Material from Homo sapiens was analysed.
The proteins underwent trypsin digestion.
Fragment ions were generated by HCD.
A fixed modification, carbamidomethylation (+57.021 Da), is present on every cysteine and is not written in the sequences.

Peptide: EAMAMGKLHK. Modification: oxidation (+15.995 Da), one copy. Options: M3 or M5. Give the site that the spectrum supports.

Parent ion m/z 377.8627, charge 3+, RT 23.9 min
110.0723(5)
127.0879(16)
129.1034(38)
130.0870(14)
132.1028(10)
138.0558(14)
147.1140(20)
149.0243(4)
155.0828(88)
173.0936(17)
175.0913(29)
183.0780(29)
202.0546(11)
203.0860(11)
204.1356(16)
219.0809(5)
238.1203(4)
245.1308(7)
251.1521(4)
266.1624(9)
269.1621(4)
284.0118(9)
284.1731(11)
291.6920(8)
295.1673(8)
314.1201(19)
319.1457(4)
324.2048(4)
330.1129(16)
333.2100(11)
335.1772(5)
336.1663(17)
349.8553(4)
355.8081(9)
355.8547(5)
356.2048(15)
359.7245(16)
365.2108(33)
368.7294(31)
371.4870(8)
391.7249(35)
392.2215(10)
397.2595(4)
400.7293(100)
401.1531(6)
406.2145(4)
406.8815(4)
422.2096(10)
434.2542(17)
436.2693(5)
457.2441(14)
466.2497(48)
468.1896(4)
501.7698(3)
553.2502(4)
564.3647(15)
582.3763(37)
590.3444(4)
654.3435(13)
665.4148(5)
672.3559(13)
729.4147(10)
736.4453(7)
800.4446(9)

A modification at M5 accounts for y(6)(2+) at 365.2108, y(7)(2+) at 400.7293 and y(6) at 729.4147, whereas one at M3 does not. The site turns out to be M5: EAMAM[Oxidation]GKLHK.

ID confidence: confident
Ion assignments: y(1) (147.1140), y(2) (284.1731), y(3) (397.2595), y(5) (582.3763), y(5)(2+) (291.6920), y(6) (729.4147), y(6)(2+) (365.2108), y(7) (800.4446), y(7)(2+) (400.7293), y(8)(2+) (466.2497), y(9)(2+) (501.7698), y(1)-H2O (129.1034), y(1)-NH3 (130.0870), y(2)-H2O (266.1624), y(6)-CH4SO (665.4148), y(6)-CH4SO(2+) (333.2100), y(7)-CH4SO(2+) (368.7294), b(2)-H2O (183.0780), b(3)-H2O (314.1201), a(2) (173.0936), GKLH internal (436.2693), immonium H (110.0723)